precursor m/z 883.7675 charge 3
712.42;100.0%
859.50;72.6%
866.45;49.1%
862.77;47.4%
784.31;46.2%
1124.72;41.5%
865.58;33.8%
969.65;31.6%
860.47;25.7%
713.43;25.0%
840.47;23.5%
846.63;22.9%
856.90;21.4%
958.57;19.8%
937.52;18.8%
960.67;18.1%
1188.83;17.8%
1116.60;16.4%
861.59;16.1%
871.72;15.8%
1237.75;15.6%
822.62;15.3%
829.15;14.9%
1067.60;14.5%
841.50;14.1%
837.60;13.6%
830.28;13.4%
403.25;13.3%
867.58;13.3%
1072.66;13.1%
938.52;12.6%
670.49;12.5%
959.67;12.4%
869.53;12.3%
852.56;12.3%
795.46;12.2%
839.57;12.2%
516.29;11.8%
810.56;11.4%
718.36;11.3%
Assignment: TGKEPLDVFEEAM(+15.99)NNVM(+15.99)PVLEVR
Reliability: fairly confident, 90%
Modifications: oxidation on M13 and oxidation on M17
Monoisotopic mass: 2648.2826 Da
Error: -0.7 ppm
Observed mass: 2648.281 Da
Order not shown by the fragments: T1-V8, F9-E10, E11-N14, P18-V19, V22-R23
Peak labels: 403.25 is y3 | 516.29 is y4 | 712.42 is y6 | 859.50 is y7 | 958.57 is y8 | 1072.66 is y9 | 840.47 is b8 | 1116.60 is b10 | 846.63 is b15++ | 969.65 is b17++ | 1067.60 is b19++ | 1188.83 is b21++ | 837.60 is b15-H2O++ | 960.67 is b17-H2O++ | 860.47 is y7 isotope | 959.67 is y8 isotope

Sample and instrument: The proteins underwent trypsin digestion. The peptide ions were fragmented by CID; the mass spectrometer was LTQ Orbitrap Velos. Fragment tolerance: 0.5 m/z.